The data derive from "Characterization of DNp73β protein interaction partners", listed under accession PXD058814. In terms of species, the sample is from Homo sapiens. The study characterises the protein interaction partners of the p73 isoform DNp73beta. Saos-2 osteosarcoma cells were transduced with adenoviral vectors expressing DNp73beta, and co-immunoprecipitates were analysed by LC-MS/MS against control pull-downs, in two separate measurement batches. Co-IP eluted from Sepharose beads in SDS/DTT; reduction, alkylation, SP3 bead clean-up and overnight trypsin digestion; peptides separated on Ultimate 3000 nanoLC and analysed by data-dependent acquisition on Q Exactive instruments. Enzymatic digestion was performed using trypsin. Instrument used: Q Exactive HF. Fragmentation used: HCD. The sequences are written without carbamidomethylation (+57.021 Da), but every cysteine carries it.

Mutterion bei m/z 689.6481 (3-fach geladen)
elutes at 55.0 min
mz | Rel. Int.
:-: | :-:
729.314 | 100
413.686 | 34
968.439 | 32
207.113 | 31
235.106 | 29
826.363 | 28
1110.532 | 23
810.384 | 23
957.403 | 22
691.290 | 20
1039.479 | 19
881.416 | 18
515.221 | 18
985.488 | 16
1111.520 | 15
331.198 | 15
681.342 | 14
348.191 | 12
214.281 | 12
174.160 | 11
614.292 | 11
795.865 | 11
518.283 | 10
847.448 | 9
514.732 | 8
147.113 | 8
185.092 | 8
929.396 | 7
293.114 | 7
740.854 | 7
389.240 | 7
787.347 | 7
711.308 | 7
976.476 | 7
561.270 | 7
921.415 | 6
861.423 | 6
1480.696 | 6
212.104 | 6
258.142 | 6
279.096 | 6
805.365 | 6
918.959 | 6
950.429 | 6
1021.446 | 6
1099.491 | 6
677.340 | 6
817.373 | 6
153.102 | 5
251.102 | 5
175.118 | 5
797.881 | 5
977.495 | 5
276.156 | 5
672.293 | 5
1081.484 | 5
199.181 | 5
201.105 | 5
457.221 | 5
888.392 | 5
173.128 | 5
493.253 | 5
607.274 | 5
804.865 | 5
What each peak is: 147.113 [y1], 258.142 [y2-H2O], 276.156 [y2], 293.114 [internal-EY], 389.240 [y3], 413.686 [b7 2+], 514.732 [b9 2+], 515.221 [b4], 518.283 [y4], 614.292 [b5], 681.342 [y5], 711.308 [b6-H2O], 729.314 [b6], 810.384 [y6], 826.363 [b7], 881.416 [y7], 950.429 [y8-H2O], 957.403 [b8], 968.439 [y8], 1039.479 [y9], 1081.484 [b10-H2O], 1099.491 [b10], 1110.532 [y10]
Proposed sequence: RNEDVDPMAASAEYELEK
How sure: very strong, 99%
Other contenders: -
Modifications: none; Elemental formula: C86H135N23O34S; Explained intensity: 54%; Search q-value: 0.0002; Protein: Neurabin-2 (PPP1R9B, Q96SB3); Residues: 470-487; Protein's organism: Homo sapiens; Order not shown by the fragments: R1-D4
Another precursor seems to contribute: AYLLQNFNEEGTTEKPSK (3+, m/z 690.34): 235.106 [b2], 331.198 [y3], 348.191 [b3], 847.448 [y8], 1480.696 [y13]